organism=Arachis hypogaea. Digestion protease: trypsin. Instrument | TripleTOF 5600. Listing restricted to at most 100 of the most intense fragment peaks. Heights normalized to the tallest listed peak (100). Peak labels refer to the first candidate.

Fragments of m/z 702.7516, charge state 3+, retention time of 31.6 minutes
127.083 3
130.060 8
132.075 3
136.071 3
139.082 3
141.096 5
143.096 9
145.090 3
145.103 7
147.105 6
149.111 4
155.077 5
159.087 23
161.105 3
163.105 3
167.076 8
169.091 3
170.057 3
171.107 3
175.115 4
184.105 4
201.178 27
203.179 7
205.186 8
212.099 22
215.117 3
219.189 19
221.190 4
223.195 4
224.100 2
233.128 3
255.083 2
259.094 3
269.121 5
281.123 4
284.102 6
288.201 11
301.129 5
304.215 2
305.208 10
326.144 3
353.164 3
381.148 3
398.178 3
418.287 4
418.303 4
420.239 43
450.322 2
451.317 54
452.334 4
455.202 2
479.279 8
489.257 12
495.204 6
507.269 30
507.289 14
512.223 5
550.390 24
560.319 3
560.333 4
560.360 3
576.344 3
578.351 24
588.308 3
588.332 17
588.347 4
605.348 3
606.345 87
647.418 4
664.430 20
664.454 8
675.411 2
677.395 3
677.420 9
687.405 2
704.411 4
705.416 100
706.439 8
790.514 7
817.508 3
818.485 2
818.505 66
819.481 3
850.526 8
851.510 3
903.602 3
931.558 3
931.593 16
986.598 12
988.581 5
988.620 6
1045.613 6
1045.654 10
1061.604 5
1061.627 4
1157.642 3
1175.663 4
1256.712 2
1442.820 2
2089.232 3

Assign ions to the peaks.
301.13 -> NW internal, 326.14 -> GGPN internal, 420.24 -> b1, 451.32 -> y1, 455.20 -> GPNW internal, 479.28 -> a2, 489.26 -> b2-H2O, 507.27 -> b2, 512.22 -> PNWN internal, 550.39 -> y2, 578.35 -> a3, 588.33 -> y8^2+, 606.35 -> b3, 664.43 -> y3, 687.41 -> b4-H2O, 705.42 -> b4, 818.49 -> b5, 850.53 -> y4, 931.59 -> b6, 988.58 -> b7, 1045.61 -> b8, 1061.60 -> y6, 1175.66 -> y8, 1256.71 -> b10, 1442.82 -> b11

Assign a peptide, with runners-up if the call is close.
[iTRAQ8plex]-DSVVLLGGPNWNVK[iTRAQ8plex]
Certainty: almost certain
Alternatives: none